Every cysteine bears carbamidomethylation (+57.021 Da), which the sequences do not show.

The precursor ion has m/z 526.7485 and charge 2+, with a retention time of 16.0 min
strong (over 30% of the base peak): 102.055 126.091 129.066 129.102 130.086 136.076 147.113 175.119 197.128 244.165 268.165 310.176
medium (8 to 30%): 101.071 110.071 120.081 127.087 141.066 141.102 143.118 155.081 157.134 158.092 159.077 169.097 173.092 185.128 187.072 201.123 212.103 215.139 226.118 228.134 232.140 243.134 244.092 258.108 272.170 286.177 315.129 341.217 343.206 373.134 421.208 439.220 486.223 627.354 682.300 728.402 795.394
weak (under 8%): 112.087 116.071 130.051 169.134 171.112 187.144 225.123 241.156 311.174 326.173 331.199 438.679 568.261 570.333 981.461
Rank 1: AGELNEEYK - confident, 99%
Mods: none
Molecular formula: C45H69N11O18
Explained intensity: 41%
Cleavages seen: 8 of 8
Measured neutral mass: 1051.482 Da
Residues whose order the peaks leave open: none
What each peak is: 101.071 = a2, 102.055 = Imm-E, 129.066 = b2, 129.102 = y1-H2O, 130.086 = y1-NH3, 136.076 = Imm-Y, 147.113 = y1, 258.108 = b3, 310.176 = y2, 373.134 = int(NEE), 421.208 = y3-H2O, 439.220 = y3, 486.223 = int(ELNE), 568.261 = y4, 682.300 = y5, 795.394 = y6, 981.461 = y8

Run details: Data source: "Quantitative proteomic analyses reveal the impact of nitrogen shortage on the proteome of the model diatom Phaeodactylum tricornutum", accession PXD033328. The specimen is from Phaeodactylum tricornutum. Recorded for this sample: strain: Pt1 CCMP2561; material: cells; time: 7 days. The digestion used trypsin. MS instrument: Q Exactive HF | fragmentation: HCD.